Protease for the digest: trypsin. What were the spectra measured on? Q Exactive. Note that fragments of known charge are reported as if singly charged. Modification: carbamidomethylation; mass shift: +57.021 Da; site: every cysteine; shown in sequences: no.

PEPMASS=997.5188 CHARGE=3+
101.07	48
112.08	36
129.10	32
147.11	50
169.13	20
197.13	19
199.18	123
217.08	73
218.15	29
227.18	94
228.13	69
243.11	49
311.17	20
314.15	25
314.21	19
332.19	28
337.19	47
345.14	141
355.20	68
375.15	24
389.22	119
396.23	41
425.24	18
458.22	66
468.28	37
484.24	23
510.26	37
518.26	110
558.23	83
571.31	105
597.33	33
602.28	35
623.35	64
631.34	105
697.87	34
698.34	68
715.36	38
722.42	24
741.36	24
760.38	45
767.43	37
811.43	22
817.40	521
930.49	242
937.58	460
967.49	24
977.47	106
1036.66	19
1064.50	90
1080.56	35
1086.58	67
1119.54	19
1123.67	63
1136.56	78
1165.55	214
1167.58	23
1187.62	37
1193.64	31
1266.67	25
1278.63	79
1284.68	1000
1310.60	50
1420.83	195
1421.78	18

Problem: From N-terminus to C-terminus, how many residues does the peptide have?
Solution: Peptide length = 28 residues.

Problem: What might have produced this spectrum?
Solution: LISEQPVAQNLVGDNQPTK[Formyl]LGELEGNAK
Certainty: 0.90
Lower-ranked matches: none close

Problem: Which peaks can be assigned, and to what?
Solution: y1 147.11; y2 218.15; y3 332.19; y4 389.22; y5 518.26; y6 631.34; y7 760.38; y8 817.40; y9 930.49; y10 1086.58; y11 1187.62; y12 1284.68; b2 227.18; b3 314.21; b5 571.31; b7 767.43; b10 1080.56; b11 1193.64; y1-H2O 129.10; y12-H2O 1266.67; y13-H2O^2 697.87; b4-H2O 425.24; a2 199.18; int(PV-CO) 169.13; int(PV) 197.13; int(SE) 217.08; int(NL) 228.13; int(QN) 243.11; int(AQN) 314.15; int(PTK[Formyl]-H2O) 337.19; int(SEQ) 345.14; int(PTK[Formyl]) 355.20; int(QPVA) 396.23; int(ISEQ) 458.22; int(PTK[Formyl]L) 468.28; int(PVAQN) 510.26; int(PVAQNL) 623.35; Imm-Q 101.07

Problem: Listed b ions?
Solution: b2, b3, b5, b7, b10 and b11.